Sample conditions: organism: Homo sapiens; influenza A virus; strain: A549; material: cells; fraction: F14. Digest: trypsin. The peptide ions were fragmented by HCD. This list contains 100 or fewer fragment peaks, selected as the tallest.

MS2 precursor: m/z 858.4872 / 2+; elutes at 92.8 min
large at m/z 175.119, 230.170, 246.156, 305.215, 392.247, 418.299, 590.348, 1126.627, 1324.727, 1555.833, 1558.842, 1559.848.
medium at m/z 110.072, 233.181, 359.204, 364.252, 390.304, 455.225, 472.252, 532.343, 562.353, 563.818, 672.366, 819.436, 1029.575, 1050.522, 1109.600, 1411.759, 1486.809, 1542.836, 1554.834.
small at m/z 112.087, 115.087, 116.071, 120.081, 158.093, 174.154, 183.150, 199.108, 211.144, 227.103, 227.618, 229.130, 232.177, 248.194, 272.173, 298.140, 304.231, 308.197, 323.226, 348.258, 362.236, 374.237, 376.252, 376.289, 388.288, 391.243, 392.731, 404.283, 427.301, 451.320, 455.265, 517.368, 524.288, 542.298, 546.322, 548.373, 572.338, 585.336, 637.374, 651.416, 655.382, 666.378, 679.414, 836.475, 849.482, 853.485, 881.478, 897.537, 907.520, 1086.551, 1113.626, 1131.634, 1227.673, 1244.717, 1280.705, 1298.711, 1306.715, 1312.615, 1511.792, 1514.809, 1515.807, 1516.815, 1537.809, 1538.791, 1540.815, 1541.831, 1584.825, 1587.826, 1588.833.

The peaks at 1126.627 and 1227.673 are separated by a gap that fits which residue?
The residue mass of threonine (T) is 101.048, which matches the gap of 101.046.

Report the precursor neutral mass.
It is 1714.960 Da, since (m/z − 1.00728) × 2 gives that value.

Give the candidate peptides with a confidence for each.
[TMTpro]-SPTPPLFSLPEAR, very high, 99%

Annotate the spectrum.
112.087 -> imm. R-NH3, 120.081 -> imm. F, 158.093 -> y1-NH3, 175.119 -> y1, 183.150 -> internal PL-CO, 199.108 -> internal PT, 211.144 -> internal PL, 227.103 -> internal PE, 229.130 -> y2-NH3, 246.156 -> y2, 298.140 -> internal PEA, 305.215 -> intact tag, 308.197 -> internal PPL, 364.252 -> a1, 392.247 -> b1, 455.225 -> y4-NH3, 455.265 -> internal PPLF, 472.252 -> y4, 542.298 -> internal PPLFS, 562.353 -> a3, 563.818 -> y10(2+), 572.338 -> b3-H2O, 585.336 -> y5, 590.348 -> b3, 655.382 -> internal PPLFSL, 672.366 -> y6, 819.436 -> y7, 849.482 -> parent-H2O(2+), 897.537 -> b6, 1029.575 -> y9, 1109.600 -> y10-NH3, 1113.626 -> b8-H2O, 1126.627 -> y10, 1131.634 -> b8, 1227.673 -> y11, 1244.717 -> b9, 1306.715 -> y12-H2O, 1324.727 -> y12
Probably mixed in: [TMTpro]-VFDLQFSTDSPR (2+), giving 272.173 -> y2, 359.204 -> y3, 666.378 -> b3, 907.520 -> b5, 1050.522 -> y9, 1312.615 -> y11